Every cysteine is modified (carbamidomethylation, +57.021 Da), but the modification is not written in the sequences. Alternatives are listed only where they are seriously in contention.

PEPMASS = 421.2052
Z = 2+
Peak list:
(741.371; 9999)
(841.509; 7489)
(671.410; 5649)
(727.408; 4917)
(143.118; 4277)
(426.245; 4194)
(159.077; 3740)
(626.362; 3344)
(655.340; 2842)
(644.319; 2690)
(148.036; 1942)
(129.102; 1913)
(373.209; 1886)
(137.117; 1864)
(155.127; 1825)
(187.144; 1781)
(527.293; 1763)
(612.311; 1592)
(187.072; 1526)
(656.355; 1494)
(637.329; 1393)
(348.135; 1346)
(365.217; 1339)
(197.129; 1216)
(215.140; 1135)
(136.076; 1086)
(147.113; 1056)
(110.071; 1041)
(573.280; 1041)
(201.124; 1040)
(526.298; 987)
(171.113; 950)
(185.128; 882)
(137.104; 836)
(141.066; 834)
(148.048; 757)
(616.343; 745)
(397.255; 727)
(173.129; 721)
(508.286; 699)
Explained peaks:
m/z 155.127: y1 +K(+8.01)
m/z 397.255: y3 +LE
m/z 526.298: y4 +E
m/z 655.340: y5 +E
m/z 187.072: b2 +DA
m/z 137.117: y1-H2O
m/z 508.286: y4-H2O
m/z 637.329: y5-H2O
m/z 159.077: a2
Candidate peptides:
1. DAEELEK(+8.01) (medium)
Observed mass: 840.396 Da

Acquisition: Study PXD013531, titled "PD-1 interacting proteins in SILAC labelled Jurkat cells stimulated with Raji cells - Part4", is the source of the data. Organism: Homo sapiens. The digesting enzyme was trypsin. Acquired on Orbitrap Fusion Lumos. These are deconvoluted peaks, so an ion of higher charge, the precursor included, can appear at its 1+ m/z.